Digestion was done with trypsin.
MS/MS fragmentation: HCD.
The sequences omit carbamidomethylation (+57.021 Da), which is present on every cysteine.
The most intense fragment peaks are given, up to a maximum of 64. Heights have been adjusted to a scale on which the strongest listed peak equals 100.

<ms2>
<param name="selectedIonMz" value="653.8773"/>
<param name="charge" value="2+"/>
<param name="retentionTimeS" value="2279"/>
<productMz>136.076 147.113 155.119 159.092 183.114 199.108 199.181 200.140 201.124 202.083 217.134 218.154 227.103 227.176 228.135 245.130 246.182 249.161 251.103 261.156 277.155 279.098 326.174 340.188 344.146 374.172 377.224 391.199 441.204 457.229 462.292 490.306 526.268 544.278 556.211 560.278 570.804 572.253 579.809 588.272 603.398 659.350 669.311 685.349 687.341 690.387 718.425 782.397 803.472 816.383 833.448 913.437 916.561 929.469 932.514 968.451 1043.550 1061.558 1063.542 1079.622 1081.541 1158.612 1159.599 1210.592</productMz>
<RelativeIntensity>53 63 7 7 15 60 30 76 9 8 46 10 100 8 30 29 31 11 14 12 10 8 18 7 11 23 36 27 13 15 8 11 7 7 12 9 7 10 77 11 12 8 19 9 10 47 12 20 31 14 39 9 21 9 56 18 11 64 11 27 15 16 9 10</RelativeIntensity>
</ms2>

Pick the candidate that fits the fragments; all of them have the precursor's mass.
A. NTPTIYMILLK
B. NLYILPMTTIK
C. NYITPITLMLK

Result: B, NLYILPMTTIK.

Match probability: 99%
Peak annotations: Imm-Y 136.08 | y1 147.11 | a2 200.14 | b2 228.14 | b3-NH3 374.17 | b3 391.20 | y4 462.29 | PMTTI internal 544.28 | y6 690.39 | y7 803.47 | y8 916.56 | y9 1079.62
Further peaks fit a co-eluting peptide: FPEVDDLIMVK/2 at m/z 653.34, with b2 245.13 | y2 246.18 | y3 377.22 | y4 490.31 | b5 588.27 | b7 816.38 | y7 833.45 | b8 929.47 | y8 932.51 | y9 1061.56 | y10 1158.61